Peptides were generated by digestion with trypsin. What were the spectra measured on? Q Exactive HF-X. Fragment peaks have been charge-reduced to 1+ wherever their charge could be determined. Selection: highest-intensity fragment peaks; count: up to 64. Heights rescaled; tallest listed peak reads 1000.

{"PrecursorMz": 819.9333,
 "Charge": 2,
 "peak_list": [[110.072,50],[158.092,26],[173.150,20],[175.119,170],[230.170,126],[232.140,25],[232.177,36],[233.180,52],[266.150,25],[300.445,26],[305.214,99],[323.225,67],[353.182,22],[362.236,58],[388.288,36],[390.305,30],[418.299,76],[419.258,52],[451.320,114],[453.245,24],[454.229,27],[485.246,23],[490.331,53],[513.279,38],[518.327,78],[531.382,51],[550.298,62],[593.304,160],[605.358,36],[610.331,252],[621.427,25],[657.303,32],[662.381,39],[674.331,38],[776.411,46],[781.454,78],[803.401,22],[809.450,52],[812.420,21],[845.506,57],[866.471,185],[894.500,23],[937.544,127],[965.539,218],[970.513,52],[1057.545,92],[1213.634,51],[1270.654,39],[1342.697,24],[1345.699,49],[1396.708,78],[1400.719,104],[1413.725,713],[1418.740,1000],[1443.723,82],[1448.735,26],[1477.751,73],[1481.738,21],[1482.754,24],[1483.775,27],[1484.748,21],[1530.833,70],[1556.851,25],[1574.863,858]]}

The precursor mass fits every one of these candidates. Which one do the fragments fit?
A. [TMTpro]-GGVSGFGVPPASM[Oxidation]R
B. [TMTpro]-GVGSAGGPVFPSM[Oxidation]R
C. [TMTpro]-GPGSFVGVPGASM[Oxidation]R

A fits best. In terms of matched b and y ions, the counts are 10 for A, 4 for B and 2 for C.

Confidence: 0.99
Assignments: y1 175.119, y6 674.331, b1 362.236, b2 419.258, b3 518.327, b4 605.358, b5 662.381, b6 809.450, b7 866.471, b8 965.539, y1-NH3 158.092, y5-CH4SO 513.279, y6-CH4SO 610.331, y6-NH3 657.303, y10-CH4SO 970.513, y11-CH4SO 1057.545, y13-CH4SO 1213.634, a3 490.331, a6 781.454, a8 937.544, tag ion 305.214